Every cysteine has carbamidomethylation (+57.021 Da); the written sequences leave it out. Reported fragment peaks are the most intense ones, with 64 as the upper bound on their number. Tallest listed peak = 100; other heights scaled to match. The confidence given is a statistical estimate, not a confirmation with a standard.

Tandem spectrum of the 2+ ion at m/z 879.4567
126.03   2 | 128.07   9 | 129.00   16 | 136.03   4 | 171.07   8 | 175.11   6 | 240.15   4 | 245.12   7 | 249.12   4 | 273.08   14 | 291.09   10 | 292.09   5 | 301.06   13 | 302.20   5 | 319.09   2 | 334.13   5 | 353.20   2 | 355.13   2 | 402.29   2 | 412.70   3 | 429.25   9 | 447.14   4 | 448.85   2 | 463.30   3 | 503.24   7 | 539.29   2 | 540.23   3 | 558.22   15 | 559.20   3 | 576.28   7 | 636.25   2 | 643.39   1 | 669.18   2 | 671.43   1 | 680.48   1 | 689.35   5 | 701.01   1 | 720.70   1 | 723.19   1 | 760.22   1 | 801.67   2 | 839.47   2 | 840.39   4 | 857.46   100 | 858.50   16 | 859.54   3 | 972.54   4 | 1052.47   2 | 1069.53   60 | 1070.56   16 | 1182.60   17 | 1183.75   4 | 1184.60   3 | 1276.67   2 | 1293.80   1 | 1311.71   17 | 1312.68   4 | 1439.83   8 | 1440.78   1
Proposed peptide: (+42.01)-LYKELPDPQESIQR - 0.85
PTMs: acetylation on the N-terminus | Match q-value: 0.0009 | Taxon: Bos taurus
Peak annotations:
126.03   2 ? | 128.07   9 a_1 | 129.00   16 ? | 136.03   4 Y immonium | 171.07   8 ? | 175.11   6 y_1 | 240.15   4 ? | 245.12   7 ? | 249.12   4 ? | 273.08   14 ? | 291.09   10 a_2 | 292.09   5 ? | 301.06   13 b_2-H2O | 302.20   5 ? | 319.09   2 b_2 | 334.13   5 ? | 353.20   2 ? | 355.13   2 ? | 402.29   2 ? | 412.70   3 ? | 429.25   9 b_3-H2O | 447.14   4 b_3 | 448.85   2 ? | 463.30   3 ? | 503.24   7 y_4 | 539.29   2 ? | 540.23   3 ? | 558.22   15 b_4-H2O | 559.20   3 ? | 576.28   7 b_4 | 636.25   2 ? | 643.39   1 ? | 669.18   2 ? | 671.43   1 ? | 680.48   1 ? | 689.35   5 b_5 | 701.01   1 ? | 720.70   1 ? | 723.19   1 ? | 760.22   1 ? | 801.67   2 ? | 839.47   2 y_7-H2O | 840.39   4 y_7-NH3 | 857.46   100 y_7 | 858.50   16 y_7+i | 859.54   3 ? | 972.54   4 y_8 | 1052.47   2 y_9-NH3 | 1069.53   60 y_9 | 1070.56   16 y_9+i | 1182.60   17 y_10 | 1183.75   4 y_10+i | 1184.60   3 ? | 1276.67   2 ? | 1293.80   1 ? | 1311.71   17 y_11 | 1312.68   4 y_11+i | 1439.83   8 y_12 | 1440.78   1 y_12+i

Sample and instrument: The sample was sourced from Danio rerio. Enzyme used for proteolysis: trypsin. Fragmentation: HCD; instrument: LTQ Orbitrap. Fragments were measured at unit resolution, so match them within 0.5 m/z.